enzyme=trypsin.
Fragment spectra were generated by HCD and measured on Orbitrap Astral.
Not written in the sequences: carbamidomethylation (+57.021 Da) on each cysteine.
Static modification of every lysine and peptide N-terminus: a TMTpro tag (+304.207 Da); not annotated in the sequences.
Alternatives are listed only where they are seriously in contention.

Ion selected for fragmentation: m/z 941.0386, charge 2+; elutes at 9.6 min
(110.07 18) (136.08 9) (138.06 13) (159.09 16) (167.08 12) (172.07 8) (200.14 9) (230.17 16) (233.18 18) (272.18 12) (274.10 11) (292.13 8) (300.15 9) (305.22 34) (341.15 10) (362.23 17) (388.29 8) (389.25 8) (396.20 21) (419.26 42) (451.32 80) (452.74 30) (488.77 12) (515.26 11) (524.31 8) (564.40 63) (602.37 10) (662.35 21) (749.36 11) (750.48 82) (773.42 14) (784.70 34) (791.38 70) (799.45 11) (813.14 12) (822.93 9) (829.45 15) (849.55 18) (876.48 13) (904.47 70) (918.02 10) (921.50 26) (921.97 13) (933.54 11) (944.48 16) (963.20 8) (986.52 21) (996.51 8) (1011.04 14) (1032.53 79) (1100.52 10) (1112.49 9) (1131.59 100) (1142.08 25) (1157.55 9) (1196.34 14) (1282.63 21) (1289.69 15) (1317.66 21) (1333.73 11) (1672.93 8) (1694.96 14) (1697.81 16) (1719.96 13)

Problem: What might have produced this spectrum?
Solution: {"GGEGGELQVWIK": "very strong"}

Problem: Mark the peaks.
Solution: 159.09 is imm(W), 300.15 is int. GEL, 305.22 is tag ion, 362.23 is b1, 419.26 is b2, 451.32 is y1, 564.40 is y2, 662.35 is b5, 750.48 is y3, 791.38 is b6, 849.55 is y4, 876.48 is a7, 904.47 is b7, 1032.53 is b8, 1131.59 is b9, 1317.66 is b10

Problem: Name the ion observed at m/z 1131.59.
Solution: m/z 1131.59 represents b9, namely the first 9 residues (GGEGGELQV), charge 1+.

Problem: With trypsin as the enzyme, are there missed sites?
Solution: The peptide contains none.

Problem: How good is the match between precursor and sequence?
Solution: By calculation the m/z is 941.0399, which means an error of -1.4 ppm.